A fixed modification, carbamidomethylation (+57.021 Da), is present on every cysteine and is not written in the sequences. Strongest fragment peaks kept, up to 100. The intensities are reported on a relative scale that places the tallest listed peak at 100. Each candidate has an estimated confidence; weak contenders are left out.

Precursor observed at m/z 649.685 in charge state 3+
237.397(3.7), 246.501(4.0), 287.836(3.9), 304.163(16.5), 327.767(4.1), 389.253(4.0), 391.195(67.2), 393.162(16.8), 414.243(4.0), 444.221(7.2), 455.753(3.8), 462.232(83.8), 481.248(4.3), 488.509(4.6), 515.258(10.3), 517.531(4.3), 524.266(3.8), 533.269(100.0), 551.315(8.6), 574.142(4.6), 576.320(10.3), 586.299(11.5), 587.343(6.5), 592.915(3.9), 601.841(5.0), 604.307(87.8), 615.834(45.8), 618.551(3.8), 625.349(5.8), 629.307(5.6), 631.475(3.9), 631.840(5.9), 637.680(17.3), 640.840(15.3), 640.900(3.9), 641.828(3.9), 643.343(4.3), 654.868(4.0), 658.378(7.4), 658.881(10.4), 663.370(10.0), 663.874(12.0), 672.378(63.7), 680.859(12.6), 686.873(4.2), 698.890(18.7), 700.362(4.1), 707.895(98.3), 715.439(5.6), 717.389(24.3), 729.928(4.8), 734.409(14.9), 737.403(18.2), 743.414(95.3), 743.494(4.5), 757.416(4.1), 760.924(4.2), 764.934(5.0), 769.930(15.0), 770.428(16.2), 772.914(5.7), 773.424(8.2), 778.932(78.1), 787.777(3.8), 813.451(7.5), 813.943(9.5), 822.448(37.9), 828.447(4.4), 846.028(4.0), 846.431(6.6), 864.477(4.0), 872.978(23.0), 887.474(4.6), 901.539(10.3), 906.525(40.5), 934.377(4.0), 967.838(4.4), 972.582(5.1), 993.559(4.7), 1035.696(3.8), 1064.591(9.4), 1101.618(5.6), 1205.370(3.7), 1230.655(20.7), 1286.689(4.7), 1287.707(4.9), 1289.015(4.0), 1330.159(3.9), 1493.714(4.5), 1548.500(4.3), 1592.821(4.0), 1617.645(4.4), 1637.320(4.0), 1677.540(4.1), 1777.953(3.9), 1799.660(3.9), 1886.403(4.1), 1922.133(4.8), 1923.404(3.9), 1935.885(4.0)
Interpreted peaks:
304.163	y(2)
391.195	y(3)
444.221	y(4)-H2O
462.232	y(4)
515.258	y(5)-H2O
533.269	y(5)
551.315	b(11)(2+)
586.299	y(6)-H2O
587.343	b(6)
604.307	y(6)
615.834	b(12)(2+)
663.370	b(13)-H2O(2+)
663.874	b(13)-H2O(2+) 13C
672.378	b(13)(2+)
680.859	y(13)(2+)
698.890	b(14)-H2O(2+)
700.362	y(7)-NH3
707.895	b(14)(2+)
715.439	b(7)
717.389	y(7)
734.409	b(15)-H2O(2+)
737.403	y(14)(2+)
743.414	b(15)(2+)
769.930	b(16)-H2O(2+)
770.428	b(16)-H2O(2+) 13C
772.914	y(15)(2+)
773.424	y(15)(2+) 13C
778.932	b(16)(2+)
813.451	b(17)-H2O(2+)
813.943	b(17)-NH3(2+)
822.448	b(17)(2+)
846.431	y(8)
872.978	y(17)(2+)
901.539	b(9)
972.582	b(10)
1101.618	b(11)
1230.655	b(12)
Possible peptides:
#1 TTVTALKVSAEEIAAASER - 0.99
Matched intensity: 75%; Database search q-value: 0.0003; Source protein: Histidinol dehydrogenase (hisD, Q8X8T3); Protein positions: 61-79; Species: Escherichia coli; Observed mass: 1946.033 Da; Residues the ladder does not order: V3-T4, V8-S9, E18-R19

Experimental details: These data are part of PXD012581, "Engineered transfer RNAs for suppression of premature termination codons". Species in the dataset: Escherichia coli and Homo sapiens. The digesting enzyme was trypsin. Spectra were acquired on Orbitrap Fusion Lumos.